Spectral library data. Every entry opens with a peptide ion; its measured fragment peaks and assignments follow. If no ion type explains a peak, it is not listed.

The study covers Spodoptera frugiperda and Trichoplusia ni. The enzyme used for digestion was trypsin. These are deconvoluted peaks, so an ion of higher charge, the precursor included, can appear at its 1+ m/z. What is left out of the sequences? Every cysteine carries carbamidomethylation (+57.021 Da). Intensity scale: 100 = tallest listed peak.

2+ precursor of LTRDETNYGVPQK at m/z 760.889
129.103 2 y_1-18
130.087 2 y_1-17
136.076 2 immonium Y
147.113 3 y_1
198.124 4 internal PQ-28
226.119 23 internal PQ
257.161 3 y_2-18
258.145 5 y_2-17
275.172 6 y_2
354.215 4 b_3-17
355.198 3 y_3-17
372.224 64 y_3
471.294 2 y_4
486.266 2 b_4
517.236 1 b_9-17^2
528.313 2 y_5
615.310 2 b_5
830.402 6 b_7
965.467 5 a_8
993.469 4 b_8
1022.497 4 a_9
1050.487 38 b_9
1121.560 100 a_10
1132.531 2 b_10-17
1149.554 93 b_10
1346.674 4 a_12
1374.663 7 b_12
1520.773 71 prec
ID confidence: 99%

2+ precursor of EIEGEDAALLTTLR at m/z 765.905
169.059 6 internal EG-18
175.120 4 y_1
187.071 9 internal EG
215.140 87 a_2
225.124 17 b_2-18
243.134 17 b_2
302.098 6 internal GED
490.299 33 y_4
603.386 37 y_5
655.253 7 b_6-18
716.470 62 y_6
787.503 60 y_7
858.545 49 y_8
973.572 68 y_9
1102.605 16 y_10
1159.632 100 y_11
1270.669 8 y_12-18
1271.640 6 y_12-17
1288.673 83 y_12
ID confidence: 99%

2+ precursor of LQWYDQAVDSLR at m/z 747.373
136.076 4 immonium Y
159.092 8 immonium W
175.119 4 y_1
214.156 2 a_2
225.123 9 b_2-17
242.150 30 b_2
288.204 2 y_2
375.236 15 y_3
428.231 6 b_3
490.264 7 y_4
589.332 8 y_5
660.369 15 y_6
681.834 4 y_11-18^2
771.406 5 y_7-17
788.428 23 y_7
886.434 1 y_8-17
903.455 43 y_8
1066.517 55 y_9
1235.565 3 y_10-17
1252.597 100 y_10
1363.633 7 y_11-17
ID confidence: 99%

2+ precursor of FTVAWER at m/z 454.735
120.081 49 immonium F
143.118 2 internal VA-28
159.092 9 immonium W
171.113 2 internal VA
173.129 8 internal TV-28
175.120 13 y_1
183.113 3 internal TV-18
201.124 2 internal TV
221.129 35 a_2
231.113 18 b_2-18
249.124 13 b_2
258.123 3 internal AW
287.134 5 y_2-17
304.163 4 y_2
316.129 2 internal WE
330.182 7 b_3-18
473.214 6 y_3-17
490.242 24 y_3
544.252 3 y_4-17
561.278 74 y_4
587.296 2 b_5-18
643.318 2 y_5-17
660.347 100 y_5
743.383 3 y_6-18
761.395 46 y_6
ID confidence: 99%

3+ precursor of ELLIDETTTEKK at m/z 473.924
129.102 5 y_1-18
130.087 2 y_1-17
147.113 4 y_1
185.093 2 internal TT-18
199.181 24 internal LL-28
201.124 4 internal ID-28
203.103 1 internal TT
215.139 21 a_2
217.082 10 internal DE-28
225.124 4 b_2-18
227.176 6 internal LL
229.119 8 internal ID
231.098 1 internal ET
240.135 2 internal EK-18
243.134 6 b_2
245.077 9 internal DE
257.196 2 y_2-18
258.145 1 internal EK
275.208 12 y_2
328.114 2 internal DET-18
338.207 4 b_3-18
342.202 3 internal LID
346.125 2 internal DET
358.163 2 internal IDE
386.238 2 y_3-18
404.253 2 y_3
505.299 9 y_4
588.336 1 y_5-18
606.347 16 y_5
689.381 2 y_6-18
707.394 31 y_6
818.426 14 y_7-18
836.438 26 y_7
933.452 15 y_8-18
951.464 100 y_8
1046.535 4 y_9-18
1064.548 35 y_9
1177.634 9 y_10
ID confidence: 99%